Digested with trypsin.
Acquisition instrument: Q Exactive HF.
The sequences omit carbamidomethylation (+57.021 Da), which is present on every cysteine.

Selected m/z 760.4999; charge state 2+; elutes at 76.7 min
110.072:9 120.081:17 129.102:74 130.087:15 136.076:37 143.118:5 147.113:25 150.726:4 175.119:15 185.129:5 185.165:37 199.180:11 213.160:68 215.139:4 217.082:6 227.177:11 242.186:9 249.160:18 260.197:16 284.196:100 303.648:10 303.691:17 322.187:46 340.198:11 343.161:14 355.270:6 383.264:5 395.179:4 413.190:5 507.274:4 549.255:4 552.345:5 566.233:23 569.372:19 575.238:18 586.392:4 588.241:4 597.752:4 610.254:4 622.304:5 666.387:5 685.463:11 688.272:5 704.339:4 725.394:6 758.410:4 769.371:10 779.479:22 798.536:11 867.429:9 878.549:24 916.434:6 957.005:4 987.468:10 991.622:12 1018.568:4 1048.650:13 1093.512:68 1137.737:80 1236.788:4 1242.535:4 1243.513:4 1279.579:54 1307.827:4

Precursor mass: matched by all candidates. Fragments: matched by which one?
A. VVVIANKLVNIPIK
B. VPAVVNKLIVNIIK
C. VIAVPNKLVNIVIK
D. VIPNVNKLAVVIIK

It is C, VIAVPNKLVNIVIK.

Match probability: 99%
Fragment annotation:
m/z 129.102: y1-H2O
m/z 130.087: y1-NH3
m/z 147.113: y1
m/z 185.165: a2
m/z 213.160: b2
m/z 242.186: y2-H2O
m/z 260.197: y2
m/z 284.196: b3
m/z 340.198: internal PNK
m/z 355.270: a4
m/z 383.264: b4
m/z 569.372: y10++
m/z 586.392: y5
m/z 685.463: y6
m/z 798.536: y7
m/z 1048.650: b10
m/z 1137.737: y10
m/z 1236.788: y11
m/z 1307.827: y12